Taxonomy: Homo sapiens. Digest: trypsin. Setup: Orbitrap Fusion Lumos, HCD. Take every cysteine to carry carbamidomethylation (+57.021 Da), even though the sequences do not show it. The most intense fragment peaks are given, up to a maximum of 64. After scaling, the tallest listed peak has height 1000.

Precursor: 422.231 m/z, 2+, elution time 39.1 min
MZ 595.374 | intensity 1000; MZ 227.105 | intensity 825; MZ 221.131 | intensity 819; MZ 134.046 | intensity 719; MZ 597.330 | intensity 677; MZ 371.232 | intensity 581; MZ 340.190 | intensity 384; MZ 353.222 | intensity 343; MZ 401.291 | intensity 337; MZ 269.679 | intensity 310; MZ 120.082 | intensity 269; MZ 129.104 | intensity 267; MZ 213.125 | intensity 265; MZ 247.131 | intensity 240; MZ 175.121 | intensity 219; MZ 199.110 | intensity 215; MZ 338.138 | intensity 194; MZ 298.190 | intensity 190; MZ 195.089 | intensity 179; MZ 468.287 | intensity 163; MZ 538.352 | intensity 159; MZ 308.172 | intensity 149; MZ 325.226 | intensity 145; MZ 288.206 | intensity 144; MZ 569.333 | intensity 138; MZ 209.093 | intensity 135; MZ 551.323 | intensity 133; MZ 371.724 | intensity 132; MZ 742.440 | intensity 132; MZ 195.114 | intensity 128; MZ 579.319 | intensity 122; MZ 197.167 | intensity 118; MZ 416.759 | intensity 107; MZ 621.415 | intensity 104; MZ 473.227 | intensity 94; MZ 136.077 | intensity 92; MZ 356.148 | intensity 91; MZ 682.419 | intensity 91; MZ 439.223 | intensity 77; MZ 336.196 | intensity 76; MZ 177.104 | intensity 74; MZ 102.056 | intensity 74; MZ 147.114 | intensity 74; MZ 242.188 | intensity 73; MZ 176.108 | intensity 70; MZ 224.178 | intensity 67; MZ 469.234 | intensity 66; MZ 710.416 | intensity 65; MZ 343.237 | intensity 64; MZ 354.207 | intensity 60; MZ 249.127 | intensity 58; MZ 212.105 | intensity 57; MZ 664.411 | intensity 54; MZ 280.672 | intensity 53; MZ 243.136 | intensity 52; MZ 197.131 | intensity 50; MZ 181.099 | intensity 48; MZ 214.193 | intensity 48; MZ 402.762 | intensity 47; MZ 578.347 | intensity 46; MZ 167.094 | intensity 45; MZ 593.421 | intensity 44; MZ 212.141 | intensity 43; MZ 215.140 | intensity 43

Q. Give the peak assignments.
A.
  134.046 y1 +D
  247.131 y2 +L
  473.227 y4 +PE
  242.188 b2 +KI
  371.232 b3 +E
  468.287 b4 +P
  597.330 b5 +E
  710.416 b6 +L
  224.178 b2-18
  353.222 b3-18
  354.207 b3-17
  579.319 b5-18
  214.193 a2
  343.237 a3
  569.333 a5
  682.419 a6
  338.138 internal EPE-18
  340.190 internal IEP
  356.148 internal EPE
  469.234 internal IEPE
  102.056 imm. E

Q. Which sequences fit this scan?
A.
1. KIEPELD (prob. 0.95)

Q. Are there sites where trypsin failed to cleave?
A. Missed cleavages: 1; C-terminal to K1.